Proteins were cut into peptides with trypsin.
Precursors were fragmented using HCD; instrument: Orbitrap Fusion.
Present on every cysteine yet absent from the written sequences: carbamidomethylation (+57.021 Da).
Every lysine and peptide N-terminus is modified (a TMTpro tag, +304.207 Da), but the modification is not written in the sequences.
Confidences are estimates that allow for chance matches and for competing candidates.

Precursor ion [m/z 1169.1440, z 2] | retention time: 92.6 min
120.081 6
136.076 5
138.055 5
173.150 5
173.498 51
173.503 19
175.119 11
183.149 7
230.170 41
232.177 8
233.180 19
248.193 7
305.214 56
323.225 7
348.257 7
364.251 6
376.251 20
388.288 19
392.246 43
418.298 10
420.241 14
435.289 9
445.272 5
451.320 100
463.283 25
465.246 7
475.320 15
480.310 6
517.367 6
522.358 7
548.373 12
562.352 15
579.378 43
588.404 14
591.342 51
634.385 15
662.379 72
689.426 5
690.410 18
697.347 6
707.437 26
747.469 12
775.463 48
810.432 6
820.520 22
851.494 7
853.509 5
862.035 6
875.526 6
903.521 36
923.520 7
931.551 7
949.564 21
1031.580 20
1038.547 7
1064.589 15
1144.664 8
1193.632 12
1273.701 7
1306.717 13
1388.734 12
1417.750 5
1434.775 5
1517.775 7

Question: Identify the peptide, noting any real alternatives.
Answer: SAQALQQLEDELQQK (very strong)

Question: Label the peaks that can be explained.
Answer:
- 451.320: y1+
- 662.379: b4+
- 305.214: cleaved tag
- 591.342: b3+
- 775.463: b5+
- 579.378: y2+
- 392.246: b1+
- 903.521: b6+
- 707.437: y3+
- 463.283: b2+
- 820.520: y4+
- 949.564: y5+
- 1031.580: b7+
- 690.410: y3-NH3+
- 562.352: y2-NH3+
- 634.385: a4+
- 1064.589: y6+
- 1306.717: y8+
- 1388.734: b10+
- 1193.632: y7+
- 747.469: a5+
- 435.289: a2+
- 1144.664: b8+
- 931.551: y5-H2O+
- 1273.701: b9+
- 1517.775: b11+
- 875.526: a6+
- 364.251: a1+
- 1434.775: y9+
- 445.272: b2-H2O+
- 1417.750: y9-NH3+
- 689.426: y3-H2O+

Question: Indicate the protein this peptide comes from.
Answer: Golgin B1 (Golgb1, G3V6A8), residues 415 to 429.

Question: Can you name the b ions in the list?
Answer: b1, b2, b3, b4, b5, b6, b7, b8, b9, b10 and b11.

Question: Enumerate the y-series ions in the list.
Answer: y1, y2, y3, y4, y5, y6, y7, y8 and y9.